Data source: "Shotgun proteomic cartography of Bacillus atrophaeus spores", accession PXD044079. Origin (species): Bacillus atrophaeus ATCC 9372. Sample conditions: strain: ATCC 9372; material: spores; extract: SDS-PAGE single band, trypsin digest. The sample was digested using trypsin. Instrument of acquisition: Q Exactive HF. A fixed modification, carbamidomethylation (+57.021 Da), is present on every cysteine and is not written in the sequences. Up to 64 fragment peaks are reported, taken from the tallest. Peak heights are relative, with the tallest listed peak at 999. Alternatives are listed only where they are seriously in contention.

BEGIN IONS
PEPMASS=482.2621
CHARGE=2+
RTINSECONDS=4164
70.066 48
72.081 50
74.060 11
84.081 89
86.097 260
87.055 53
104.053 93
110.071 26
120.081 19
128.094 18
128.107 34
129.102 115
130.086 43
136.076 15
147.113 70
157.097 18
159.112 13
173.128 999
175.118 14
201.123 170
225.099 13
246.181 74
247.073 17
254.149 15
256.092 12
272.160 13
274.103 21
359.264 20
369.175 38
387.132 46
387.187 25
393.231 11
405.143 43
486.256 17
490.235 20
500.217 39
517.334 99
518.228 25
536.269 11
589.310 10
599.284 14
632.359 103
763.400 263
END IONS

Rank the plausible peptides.
  SIMDGTIVK (0.99)

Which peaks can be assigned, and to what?
147.11 = y1, 246.18 = y2, 359.26 = y3, 517.33 = y5, 632.36 = y6, 763.40 = y7, 201.12 = b2, 129.10 = y1-18, 130.09 = y1-17, 173.13 = a2, 247.07 = MD internal, 254.15 = GTI-18 internal, 256.09 = DGT-18 internal, 272.16 = GTI internal, 274.10 = DGT internal, 387.19 = DGTI internal, 405.14 = MDGT internal, 72.08 = imm V, 74.06 = imm T, 84.08 = imm K-17, 86.10 = imm L/I, 104.05 = imm M

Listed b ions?
b2.